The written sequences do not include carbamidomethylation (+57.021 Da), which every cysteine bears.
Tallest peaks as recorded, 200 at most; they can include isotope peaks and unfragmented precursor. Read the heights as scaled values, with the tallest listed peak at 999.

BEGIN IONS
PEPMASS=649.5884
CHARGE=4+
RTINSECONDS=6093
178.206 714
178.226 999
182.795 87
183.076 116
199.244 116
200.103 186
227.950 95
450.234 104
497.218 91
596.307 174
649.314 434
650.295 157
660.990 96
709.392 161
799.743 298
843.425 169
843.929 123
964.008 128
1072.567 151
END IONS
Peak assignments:
596.307 y4+
709.392 y5+ +L
1072.567 y8+ +YSI
843.425 y13++
964.008 y15++ +LQ
200.103 b2+ +AQ
183.076 b2-NH3+
450.234 b5-NH3+
843.929 y13++ iso1
Peptide: AQGPLAMLQHFDTIYSILHHFR
Match probability: 90%
Also possible: none
Formula: C120H179N33O30S | Calculated monoisotopic mass: 2594.3216 Da | Mass error: +1.1 ppm | Explained intensity: 30% | Cleavages seen: 6 of 21 | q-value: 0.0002 | From protein: Condensin complex subunit 1 (NCAPD2, Q15021) | Neutral mass: 2594.324 Da

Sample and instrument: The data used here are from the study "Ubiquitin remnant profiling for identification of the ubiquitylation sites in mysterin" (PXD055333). Organism of origin: Homo sapiens. Conditions of this sample: strain: HEK293T; material: cells; genotype: mysterin RING finger and RZ finger mutant (H4014N/H4509A) overexpression; extract: K-ε-GG ubiquitin remnant peptide enrichment. Proteins were cut into peptides with trypsin. Setup: Orbitrap Fusion Lumos, HCD.